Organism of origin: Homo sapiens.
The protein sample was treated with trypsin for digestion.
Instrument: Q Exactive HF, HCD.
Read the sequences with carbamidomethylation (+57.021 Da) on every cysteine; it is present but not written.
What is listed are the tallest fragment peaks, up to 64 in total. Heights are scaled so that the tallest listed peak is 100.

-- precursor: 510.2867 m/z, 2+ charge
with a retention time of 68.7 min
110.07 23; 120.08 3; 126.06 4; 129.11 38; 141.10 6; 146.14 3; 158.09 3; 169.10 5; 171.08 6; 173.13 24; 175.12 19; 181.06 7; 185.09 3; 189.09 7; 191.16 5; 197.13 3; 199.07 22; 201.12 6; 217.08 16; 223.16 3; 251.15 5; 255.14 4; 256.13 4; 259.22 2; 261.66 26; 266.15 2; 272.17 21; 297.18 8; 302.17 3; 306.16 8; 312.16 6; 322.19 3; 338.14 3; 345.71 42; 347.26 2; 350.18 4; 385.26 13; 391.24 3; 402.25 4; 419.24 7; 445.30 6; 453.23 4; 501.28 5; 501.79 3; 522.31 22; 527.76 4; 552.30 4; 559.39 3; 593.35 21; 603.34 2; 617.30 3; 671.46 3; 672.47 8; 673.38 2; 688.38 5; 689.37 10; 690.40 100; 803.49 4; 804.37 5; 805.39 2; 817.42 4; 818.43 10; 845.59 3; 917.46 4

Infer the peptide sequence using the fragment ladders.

Precursor neutral mass is 1018.559 Da (m/z 510.2867, charge state 2+).

Starting from water plus a proton (19.018), the y series reads from the C-terminus:
y1 175.12: +156.10 = R
y2 272.17: +97.05 = P
y3 385.26: +113.09 = L/I
y4 522.31: +137.05 = H
y5 593.35: +71.04 = A
y6 690.40: +97.05 = P
y7 803.49: +113.09 = L/I
The whole peptide (MH+) lies 216.08 above the last y ion, matching a gap that fits D + T, or E + S (order open)

Sequence with mass gaps: [216.08 Da]LPAHLPR. Mass does not tell L from I, so L stands for either.

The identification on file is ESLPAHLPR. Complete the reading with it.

216.08 = ES (calculated 216.075)
Its calculated mass is 1018.556 Da, and the precursor gives 1018.559.

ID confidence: 0.99
Labelled peaks:
690.40 y6
345.71 y6^2
261.66 y4^2
173.13 int SL-28
110.07 imm. H
199.07 b2-18
522.31 y4
272.17 y2
593.35 y5
175.12 y1
217.08 b2
385.26 y3
306.16 int PAH
297.18 y5^2
419.24 int LPAH
189.09 a2
312.16 b3-18
201.12 int SL
141.10 int PA-28
251.15 int HL
501.28 precursor-18^2
169.10 int PA
803.49 y7
402.25 y7^2
255.14 y2-17
223.16 int HL-28
617.30 b6-18
322.19 int AHL
302.17 a3
158.09 y1-17
673.38 y6-17